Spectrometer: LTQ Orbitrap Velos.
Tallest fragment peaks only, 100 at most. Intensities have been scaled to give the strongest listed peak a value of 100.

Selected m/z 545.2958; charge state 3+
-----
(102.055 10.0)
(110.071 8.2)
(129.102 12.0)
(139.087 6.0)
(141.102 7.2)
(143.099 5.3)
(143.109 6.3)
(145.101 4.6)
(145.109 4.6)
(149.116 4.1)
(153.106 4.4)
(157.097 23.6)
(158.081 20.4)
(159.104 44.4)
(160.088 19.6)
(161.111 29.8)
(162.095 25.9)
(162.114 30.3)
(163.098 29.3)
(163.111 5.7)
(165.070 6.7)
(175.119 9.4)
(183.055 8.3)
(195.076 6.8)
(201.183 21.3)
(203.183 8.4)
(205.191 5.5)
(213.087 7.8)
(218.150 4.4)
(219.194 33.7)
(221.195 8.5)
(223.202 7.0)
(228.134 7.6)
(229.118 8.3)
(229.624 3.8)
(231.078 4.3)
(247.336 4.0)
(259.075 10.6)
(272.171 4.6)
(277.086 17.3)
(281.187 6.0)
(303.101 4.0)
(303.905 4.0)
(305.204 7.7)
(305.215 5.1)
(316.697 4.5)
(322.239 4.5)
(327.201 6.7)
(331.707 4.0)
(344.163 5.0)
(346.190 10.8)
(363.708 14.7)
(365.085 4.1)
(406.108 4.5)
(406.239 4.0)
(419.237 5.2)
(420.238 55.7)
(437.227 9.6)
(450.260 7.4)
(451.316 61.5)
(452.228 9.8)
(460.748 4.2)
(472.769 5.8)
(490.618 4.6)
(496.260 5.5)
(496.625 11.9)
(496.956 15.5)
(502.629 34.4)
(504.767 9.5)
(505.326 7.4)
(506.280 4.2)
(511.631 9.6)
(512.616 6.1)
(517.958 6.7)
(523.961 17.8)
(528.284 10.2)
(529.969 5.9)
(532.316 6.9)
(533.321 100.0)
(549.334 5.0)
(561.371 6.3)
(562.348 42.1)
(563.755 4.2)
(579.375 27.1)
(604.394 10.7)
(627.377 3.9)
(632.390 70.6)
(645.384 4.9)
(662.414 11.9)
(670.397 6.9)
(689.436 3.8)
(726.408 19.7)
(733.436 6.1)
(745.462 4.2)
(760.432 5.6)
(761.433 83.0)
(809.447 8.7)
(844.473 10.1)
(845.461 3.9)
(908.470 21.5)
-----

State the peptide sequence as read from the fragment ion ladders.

The precursor at m/z 545.2958, charge 3+, has a neutral mass of 1632.866 Da.

y ions, from the C-terminus, starting at water plus a proton (19.018):
y1 451.316: +432.298 = K(+304.21)
y2 579.375: +128.059 = Q
y3 726.408: +147.033 = M(+15.99)
What is left from the last y ion to MH+: 907.46 = a stretch that the mass alone does not identify

Here is the b series, read from the N-terminus and starting from a proton (1.007):
b1 420.238: +419.231 = D with the terminal +304.21
b2 533.321: +113.083 = L/I
b3 632.390: +99.069 = V
b4 761.433: +129.043 = E
b5 908.470: +147.037 = M(+15.99)
The gap from the last b ion to the whole peptide (MH+, less water) is 707.39, which corresponds to a stretch that the mass alone does not identify

Peptide matched to the spectrum: (+304.21)-DLVEM(+15.99)M(+15.99)QK(+304.21), computed mass 1632.868 Da. Note that the steps do not separate L from I.

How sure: 0.99
Explained peaks:
102.055	imm E
305.215	whole tag
331.707	y3-CH4SO^2+
363.708	y3^2+
420.238	b1
437.227	y4^2+
451.316	y1
505.326	a2
523.961	prec-CH4SO^3+
533.321	b2
561.371	y2-H2O
562.348	y2-NH3
579.375	y2
604.394	a3
632.390	b3
662.414	y3-CH4SO
726.408	y3
733.436	a4
761.433	b4
809.447	y4-CH4SO
844.473	b5-CH4SO
908.470	b5